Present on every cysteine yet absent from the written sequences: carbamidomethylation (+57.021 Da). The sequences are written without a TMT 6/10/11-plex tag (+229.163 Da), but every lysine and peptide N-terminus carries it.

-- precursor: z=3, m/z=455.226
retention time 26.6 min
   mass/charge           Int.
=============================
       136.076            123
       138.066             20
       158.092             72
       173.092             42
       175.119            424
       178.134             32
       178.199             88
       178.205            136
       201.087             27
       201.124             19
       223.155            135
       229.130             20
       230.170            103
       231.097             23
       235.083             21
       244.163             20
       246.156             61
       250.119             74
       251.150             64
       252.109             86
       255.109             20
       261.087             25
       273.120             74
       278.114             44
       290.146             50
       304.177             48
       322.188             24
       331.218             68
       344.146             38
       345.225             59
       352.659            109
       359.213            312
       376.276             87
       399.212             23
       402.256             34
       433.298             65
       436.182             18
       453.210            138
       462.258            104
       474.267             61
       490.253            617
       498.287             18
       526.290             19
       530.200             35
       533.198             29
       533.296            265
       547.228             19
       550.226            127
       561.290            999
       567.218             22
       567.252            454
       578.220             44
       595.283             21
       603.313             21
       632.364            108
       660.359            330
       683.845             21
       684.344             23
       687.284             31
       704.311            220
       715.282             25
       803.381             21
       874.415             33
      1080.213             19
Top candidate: EMAVHNYDR
Certainty: secure
Mods: only the fixed ones | Source protein: Microsomal triglyceride transfer protein large subunit (Mttp, O08601) | Position in protein: 598-606 | Taxon: Mus musculus | Neutral mass: 1362.656 Da | Residues whose order the peaks leave open: none
Marked peaks:
mz,ion
175.119,y1
290.146,y2
453.210,y3
567.252,y4
704.311,y5
352.659,y5^2
803.381,y6
874.415,y7
359.213,b1
490.253,b2
561.290,b3
660.359,b4
399.212,b5^2
595.283,b8^2
158.092,y1-NH3
273.120,y2-NH3
436.182,y3-NH3
550.226,y4-NH3
687.284,y5-NH3
344.146,y5-NH3^2
331.218,a1
462.258,a2
533.296,a3
632.364,a4
250.119,internal-NY-CO
252.109,internal-HN
278.114,internal-NY
530.200,internal-HNYD
136.076,immonium Y
230.170,intact tag

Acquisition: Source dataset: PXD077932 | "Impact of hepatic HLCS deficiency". The sample was obtained from Mus musculus. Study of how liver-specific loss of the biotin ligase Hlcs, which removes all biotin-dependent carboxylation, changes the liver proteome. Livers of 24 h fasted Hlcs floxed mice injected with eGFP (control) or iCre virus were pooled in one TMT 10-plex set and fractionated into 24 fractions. Recorded for this sample: run type: fraction series; material: liver; genotype: Hlcs floxed; time: 24 h fasted; tmt mix: eGFP-injected control and iCre-injected Hlcs liver knockout; fraction: 11. Protease: trypsin. The measurements used Orbitrap Fusion Lumos as the mass spectrometer and HCD for fragmentation.